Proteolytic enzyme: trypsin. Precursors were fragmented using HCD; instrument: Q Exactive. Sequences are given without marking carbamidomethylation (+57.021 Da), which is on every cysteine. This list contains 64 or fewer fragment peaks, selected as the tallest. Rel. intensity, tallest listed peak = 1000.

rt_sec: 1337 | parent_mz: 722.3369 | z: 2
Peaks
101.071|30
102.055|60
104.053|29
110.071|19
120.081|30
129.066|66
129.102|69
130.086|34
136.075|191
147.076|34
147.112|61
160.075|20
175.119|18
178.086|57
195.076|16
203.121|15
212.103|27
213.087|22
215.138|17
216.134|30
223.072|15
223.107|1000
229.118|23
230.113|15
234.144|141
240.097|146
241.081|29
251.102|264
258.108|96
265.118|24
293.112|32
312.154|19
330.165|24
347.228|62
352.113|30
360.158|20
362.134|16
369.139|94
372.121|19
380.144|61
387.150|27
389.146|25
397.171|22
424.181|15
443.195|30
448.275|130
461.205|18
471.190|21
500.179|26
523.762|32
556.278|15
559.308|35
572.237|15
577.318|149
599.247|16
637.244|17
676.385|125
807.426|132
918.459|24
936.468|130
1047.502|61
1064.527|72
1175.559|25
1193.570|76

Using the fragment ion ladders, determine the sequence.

For precursor m/z 722.3369 and charge 2+: neutral mass 1442.659 Da.

With water plus a proton (19.018) as the starting point, the y ladder from the C-terminus reads:
y1 147.112: +128.094 = K
y2 234.144: +87.032 = S
y3 347.228: +113.084 = L/I
y4 448.275: +101.047 = T
y5 577.318: +129.043 = E
y6 676.385: +99.067 = V
y7 807.426: +131.041 = M
y8 936.468: +129.042 = E
y9 1064.527: +128.059 = Q
y10 1193.570: +129.043 = E
What is left from the last y ion to MH+: 250.10 = a gap that fits S + Y (order open)

b-ion ladder, read starting at the N-terminus, from a single proton (1.007):
b2 251.102: +250.095 = a gap that fits S + Y (order open)
b3 380.144: +129.042 = E
b5 637.244: +257.100 = a gap that fits A + W, or C(+57.02) + P, or E + Q (order open)

These singly charged ions give only part of the sequence: [250.095]EQEMVETLSK. L is written for L/I.

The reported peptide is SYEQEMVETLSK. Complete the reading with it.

The gap of 250.095 is SY, calculated 250.095.
The peptide's calculated mass is 1442.660 Da.

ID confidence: near certain, 99%
Annotated peaks: 147.112 [y1], 234.144 [y2], 347.228 [y3], 448.275 [y4], 577.318 [y5], 676.385 [y6], 807.426 [y7], 936.468 [y8], 1064.527 [y9], 1193.570 [y10], 251.102 [b2], 380.144 [b3], 637.244 [b5], 129.102 [y1-H2O], 130.086 [y1-NH3], 216.134 [y2-H2O], 559.308 [y5-H2O], 918.459 [y8-H2O], 1047.502 [y9-NH3], 523.762 [y9-H2O 2+], 1175.559 [y10-H2O], 362.134 [b3-H2O], 223.107 [a2], 215.138 [int(TL)], 229.118 [int(VE)], 230.113 [int(EQ-CO)], 240.097 [int(EQ-H2O)], 258.108 [int(EQ)], 265.118 [int(YE-CO)], 293.112 [int(YE)], 312.154 [int(VET-H2O)], 330.165 [int(VET)], 360.158 [int(EMV)], 369.139 [int(EQE-H2O)], 387.150 [int(EQE)], 389.146 [int(QEM)], 461.205 [int(MVET)], 101.071 [imm Q], 102.055 [imm E], 104.053 [imm M], 136.075 [imm Y]